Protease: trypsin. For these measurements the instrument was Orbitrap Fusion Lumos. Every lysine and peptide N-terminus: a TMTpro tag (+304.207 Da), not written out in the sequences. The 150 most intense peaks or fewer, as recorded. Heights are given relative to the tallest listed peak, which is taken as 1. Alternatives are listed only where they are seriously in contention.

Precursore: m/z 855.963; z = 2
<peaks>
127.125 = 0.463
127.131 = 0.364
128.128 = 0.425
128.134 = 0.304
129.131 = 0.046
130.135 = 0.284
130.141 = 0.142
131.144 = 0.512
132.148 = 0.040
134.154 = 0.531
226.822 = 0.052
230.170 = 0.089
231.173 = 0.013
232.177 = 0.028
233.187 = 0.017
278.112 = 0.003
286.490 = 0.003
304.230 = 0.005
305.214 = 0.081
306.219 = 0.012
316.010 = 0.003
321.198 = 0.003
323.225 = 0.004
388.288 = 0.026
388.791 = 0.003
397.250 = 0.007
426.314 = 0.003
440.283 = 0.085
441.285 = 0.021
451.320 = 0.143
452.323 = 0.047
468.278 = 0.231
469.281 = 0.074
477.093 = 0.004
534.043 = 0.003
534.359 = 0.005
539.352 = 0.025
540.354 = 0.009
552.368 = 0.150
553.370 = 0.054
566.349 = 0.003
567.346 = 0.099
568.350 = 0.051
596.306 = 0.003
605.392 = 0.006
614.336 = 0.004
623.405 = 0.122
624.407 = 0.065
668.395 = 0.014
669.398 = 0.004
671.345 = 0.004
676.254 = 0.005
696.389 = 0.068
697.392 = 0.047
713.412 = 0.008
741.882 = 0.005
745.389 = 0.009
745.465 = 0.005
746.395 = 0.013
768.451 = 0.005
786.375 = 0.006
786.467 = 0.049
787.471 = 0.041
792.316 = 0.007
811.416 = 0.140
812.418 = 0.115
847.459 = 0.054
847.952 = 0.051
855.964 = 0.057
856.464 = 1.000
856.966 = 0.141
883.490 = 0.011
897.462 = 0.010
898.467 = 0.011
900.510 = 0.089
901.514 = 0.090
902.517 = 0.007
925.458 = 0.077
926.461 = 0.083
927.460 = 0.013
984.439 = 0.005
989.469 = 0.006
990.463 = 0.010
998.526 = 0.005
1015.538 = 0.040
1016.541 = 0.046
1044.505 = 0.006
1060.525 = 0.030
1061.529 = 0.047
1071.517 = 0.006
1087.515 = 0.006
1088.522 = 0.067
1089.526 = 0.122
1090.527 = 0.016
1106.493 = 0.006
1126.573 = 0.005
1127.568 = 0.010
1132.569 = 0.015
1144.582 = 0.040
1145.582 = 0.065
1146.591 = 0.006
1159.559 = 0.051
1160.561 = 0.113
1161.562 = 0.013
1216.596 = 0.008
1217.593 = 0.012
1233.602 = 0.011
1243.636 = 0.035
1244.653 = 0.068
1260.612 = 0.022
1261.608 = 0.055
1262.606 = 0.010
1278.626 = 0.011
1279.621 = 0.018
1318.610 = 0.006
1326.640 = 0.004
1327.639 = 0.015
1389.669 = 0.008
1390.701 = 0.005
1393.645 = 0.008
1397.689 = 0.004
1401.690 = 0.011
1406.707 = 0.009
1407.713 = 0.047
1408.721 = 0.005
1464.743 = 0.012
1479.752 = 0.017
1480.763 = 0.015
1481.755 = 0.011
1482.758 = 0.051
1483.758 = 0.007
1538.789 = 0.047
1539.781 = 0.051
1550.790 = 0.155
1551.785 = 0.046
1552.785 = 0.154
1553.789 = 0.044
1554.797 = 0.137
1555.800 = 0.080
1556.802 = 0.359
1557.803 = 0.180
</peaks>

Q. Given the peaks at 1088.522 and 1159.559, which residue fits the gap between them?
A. The difference is 71.037, which corresponds to alanine (A), residue mass 71.037.

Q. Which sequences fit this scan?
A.
#1 YVEDNYATK, 0.99

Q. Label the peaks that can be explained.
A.
* 127.13 = tag reporter
* 127.13 = tag reporter
* 128.13 = tag reporter
* 128.13 = tag reporter
* 129.13 = tag reporter
* 130.14 = tag reporter
* 130.14 = tag reporter
* 131.14 = tag reporter
* 132.15 = tag reporter
* 134.15 = tag reporter
* 278.11 = internal NY
* 305.21 = intact tag
* 306.22 = intact tag isotope
* 440.28 = a(1)
* 441.29 = a(1) isotope
* 451.32 = y(1)
* 452.32 = y(1) isotope
* 468.28 = b(1)
* 469.28 = b(1) isotope
* 534.36 = y(2)-H2O
* 539.35 = a(2)
* 540.35 = a(2) isotope
* 552.37 = y(2)
* 553.37 = y(2) isotope
* 567.35 = b(2)
* 568.35 = b(2) isotope
* 605.39 = y(3)-H2O
* 623.41 = y(3)
* 624.41 = y(3) isotope
* 668.40 = a(3)
* 669.40 = a(3) isotope
* 696.39 = b(3)
* 697.39 = b(3) isotope
* 768.45 = y(4)-H2O
* 786.47 = y(4)
* 787.47 = y(4) isotope
* 811.42 = b(4)
* 812.42 = b(4) isotope
* 855.96 = parent++
* 883.49 = y(5)-NH3
* 897.46 = a(5)
* 900.51 = y(5)
* 901.51 = y(5) isotope
* 902.52 = y(5) 2nd isotope
* 925.46 = b(5)
* 926.46 = b(5) isotope
* 927.46 = b(5) 2nd isotope
* 1015.54 = y(6)
* 1016.54 = y(6) isotope
* 1060.53 = a(6)
* 1088.52 = b(6)
* 1126.57 = y(7)-H2O
* 1144.58 = y(7)
* 1159.56 = b(7)
* 1260.61 = b(8)

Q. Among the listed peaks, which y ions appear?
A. y1, y2, y3, y4, y5, y6 and y7.

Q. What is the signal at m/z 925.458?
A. The peak at m/z 925.458 is assigned to b(5), which represents the first 5 residues (YVEDN), charge 1+.

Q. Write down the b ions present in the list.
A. b1, b2, b3, b4, b5, b6, b7 and b8.